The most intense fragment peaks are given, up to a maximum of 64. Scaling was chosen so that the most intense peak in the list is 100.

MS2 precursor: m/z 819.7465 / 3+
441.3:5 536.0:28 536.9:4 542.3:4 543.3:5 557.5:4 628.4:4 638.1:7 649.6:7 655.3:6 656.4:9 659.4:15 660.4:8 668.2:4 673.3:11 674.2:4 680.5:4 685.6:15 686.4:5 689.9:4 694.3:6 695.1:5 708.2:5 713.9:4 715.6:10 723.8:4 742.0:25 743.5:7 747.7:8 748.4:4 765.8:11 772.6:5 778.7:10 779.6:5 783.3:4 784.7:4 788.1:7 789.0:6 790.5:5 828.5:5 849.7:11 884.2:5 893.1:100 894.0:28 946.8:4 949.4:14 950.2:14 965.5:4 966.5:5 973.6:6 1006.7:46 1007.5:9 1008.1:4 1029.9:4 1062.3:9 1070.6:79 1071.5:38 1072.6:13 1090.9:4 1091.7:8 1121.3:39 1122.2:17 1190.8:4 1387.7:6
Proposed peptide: SETQNISAAEEKVPSNLPQWTK
Chance of being right: 99%
PTMs: none | Formula: C106H169N29O38 | Monoisotopic mass: 2456.2183 Da | Bond coverage: 12 of 21 | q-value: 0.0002 | Protein match: Fatty acid desaturase (TCDM_09542, V5B9R1) | Residues: 82-103 | Protein's organism: Trypanosoma cruzi | Neutral mass: 2456.218 Da
Interpreted peaks:
y16²⁺	893.1
y9	1070.6
y18²⁺	1006.7
y20²⁺	1121.3
y9+i	1071.5
y9²⁺	536.0
b13-H2O²⁺	685.6
y5	659.4
y17²⁺	949.4
y15²⁺	849.7
b6	673.3
y13²⁺	778.7
b6-NH3	656.4
y20³⁺	747.7
y5+i	660.4
y11²⁺	649.6
b13²⁺	694.3
b13	1387.7
b6-H2O	655.3
y8	973.6
y6	772.6
y12²⁺	713.9
b5-H2O	542.3
b6+i	674.2

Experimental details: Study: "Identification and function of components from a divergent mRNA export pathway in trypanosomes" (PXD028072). The analysed material came from Trypanosoma cruzi Dm28c. The sample: strain: Dm28c; genotype: wild type. Proteins were proteolysed with trypsin. Tandem mass spectra were obtained on LTQ Orbitrap XL ETD. Expect fragment mass errors of up to 0.5 m/z.